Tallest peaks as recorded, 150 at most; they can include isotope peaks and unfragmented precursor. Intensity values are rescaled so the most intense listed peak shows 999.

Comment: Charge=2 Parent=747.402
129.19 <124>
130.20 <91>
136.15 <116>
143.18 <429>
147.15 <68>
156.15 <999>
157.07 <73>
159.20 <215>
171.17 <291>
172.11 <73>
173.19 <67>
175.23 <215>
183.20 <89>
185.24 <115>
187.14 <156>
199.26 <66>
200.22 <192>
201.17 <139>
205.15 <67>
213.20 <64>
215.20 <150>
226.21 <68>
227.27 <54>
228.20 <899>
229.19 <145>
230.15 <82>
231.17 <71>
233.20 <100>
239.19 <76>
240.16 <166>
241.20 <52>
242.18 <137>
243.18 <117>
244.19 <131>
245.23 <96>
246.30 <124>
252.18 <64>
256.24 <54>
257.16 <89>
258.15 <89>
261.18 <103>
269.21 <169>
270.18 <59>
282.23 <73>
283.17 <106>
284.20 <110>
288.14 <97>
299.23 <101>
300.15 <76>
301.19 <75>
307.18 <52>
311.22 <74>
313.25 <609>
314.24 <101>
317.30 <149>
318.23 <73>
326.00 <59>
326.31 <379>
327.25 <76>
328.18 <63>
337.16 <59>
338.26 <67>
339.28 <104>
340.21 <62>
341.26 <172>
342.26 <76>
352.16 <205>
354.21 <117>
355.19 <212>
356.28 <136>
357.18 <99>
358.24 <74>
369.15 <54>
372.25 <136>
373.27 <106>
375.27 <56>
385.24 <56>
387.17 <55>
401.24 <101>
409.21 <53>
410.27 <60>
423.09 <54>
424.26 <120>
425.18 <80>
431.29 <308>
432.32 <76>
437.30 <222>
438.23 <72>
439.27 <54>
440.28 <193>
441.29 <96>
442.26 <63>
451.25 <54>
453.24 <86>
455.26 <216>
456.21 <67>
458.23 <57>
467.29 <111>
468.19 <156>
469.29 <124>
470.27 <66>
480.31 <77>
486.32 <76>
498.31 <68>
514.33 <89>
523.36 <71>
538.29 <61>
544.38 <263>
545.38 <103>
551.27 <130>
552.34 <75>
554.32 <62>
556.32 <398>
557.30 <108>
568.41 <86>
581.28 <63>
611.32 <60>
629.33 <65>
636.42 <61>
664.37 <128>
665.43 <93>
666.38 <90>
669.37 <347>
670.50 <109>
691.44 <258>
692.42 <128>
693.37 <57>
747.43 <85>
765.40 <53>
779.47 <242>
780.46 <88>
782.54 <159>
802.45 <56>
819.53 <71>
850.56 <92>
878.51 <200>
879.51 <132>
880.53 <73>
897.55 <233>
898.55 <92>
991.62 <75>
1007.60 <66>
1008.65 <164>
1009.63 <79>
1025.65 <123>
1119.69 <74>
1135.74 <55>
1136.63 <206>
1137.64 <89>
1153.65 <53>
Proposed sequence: LGGIQQDILTEGLH [firm, 99%]
Modifications: none
Elemental formula: C65H108N18O22
Calculated monoisotopic mass: 1492.7886 Da
Share of listed intensity explained: 36%
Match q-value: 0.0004
Species: Apis mellifera
Observed mass: 1492.789 Da
Residues whose order the peaks leave open: L1-G2
What each peak is: y1 = 156.15 | y2 = 269.21 | y3 = 326.31 | y4 = 455.26 | y5 = 556.32 | y6 = 669.37 | y7 = 782.54 | y8 = 897.55 | y9 = 1025.65 | y10 = 1153.65 | b2 = 171.17 | b3 = 228.20 | b4 = 341.26 | b5 = 469.29 | y4-H2O = 437.30 | y5-H2O = 538.29 | y9-H2O = 1007.60 | y10-NH3 = 1136.63 | b5-H2O = 451.25 | a2 = 143.18 | a3 = 200.22 | a4 = 313.25 | y4 isotope = 456.21 | y5 isotope = 557.30 | y6 isotope = 670.50 | y8 isotope = 898.55 | y10-NH3 isotope = 1137.64

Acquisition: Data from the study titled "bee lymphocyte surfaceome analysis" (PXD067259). The sample was sourced from Apis mellifera. Digest: trypsin. Instrument used: Orbitrap Exploris 240. Fragmentation used: HCD. Expect fragment mass errors of up to 0.5 m/z.